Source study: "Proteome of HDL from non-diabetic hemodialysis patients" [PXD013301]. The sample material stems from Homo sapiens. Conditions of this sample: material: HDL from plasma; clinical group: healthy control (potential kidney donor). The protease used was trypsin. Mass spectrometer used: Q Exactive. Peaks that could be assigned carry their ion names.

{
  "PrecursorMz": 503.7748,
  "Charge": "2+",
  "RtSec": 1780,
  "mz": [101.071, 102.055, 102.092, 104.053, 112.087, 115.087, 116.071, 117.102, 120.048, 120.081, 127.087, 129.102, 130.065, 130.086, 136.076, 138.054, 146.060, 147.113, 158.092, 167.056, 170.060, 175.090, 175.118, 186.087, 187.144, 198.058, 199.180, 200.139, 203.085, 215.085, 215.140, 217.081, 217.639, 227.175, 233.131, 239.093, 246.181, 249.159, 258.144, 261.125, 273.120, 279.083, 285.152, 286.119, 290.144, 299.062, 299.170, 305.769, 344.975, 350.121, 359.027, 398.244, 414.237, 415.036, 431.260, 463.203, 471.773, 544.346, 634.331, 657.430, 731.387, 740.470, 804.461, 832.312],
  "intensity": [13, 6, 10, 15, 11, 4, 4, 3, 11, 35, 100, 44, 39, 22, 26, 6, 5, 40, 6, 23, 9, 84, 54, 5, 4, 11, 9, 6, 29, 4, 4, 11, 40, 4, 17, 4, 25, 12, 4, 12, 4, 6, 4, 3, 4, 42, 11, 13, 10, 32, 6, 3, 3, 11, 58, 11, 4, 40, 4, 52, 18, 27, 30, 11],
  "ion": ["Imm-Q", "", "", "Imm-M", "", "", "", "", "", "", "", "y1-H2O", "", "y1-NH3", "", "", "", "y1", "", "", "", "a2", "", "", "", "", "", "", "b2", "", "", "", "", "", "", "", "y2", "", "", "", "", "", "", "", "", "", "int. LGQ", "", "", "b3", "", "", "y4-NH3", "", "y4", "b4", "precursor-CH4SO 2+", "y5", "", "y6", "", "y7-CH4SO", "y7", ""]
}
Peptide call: AMM(ox)LLGQVK (confidence 99%)
Modified residues: oxidation on M3
Theoretical neutral mass: 1005.5351 Da
Mass error: -0.1 ppm
Backbone bonds with an ion: 6 of 8
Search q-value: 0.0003
Protein match: Cholesteryl ester transfer protein (CETP, P11597)
Protein positions: 65-73
Precursor neutral mass: 1005.535 Da
Stretches of unproven order: A1-M2, G6-Q7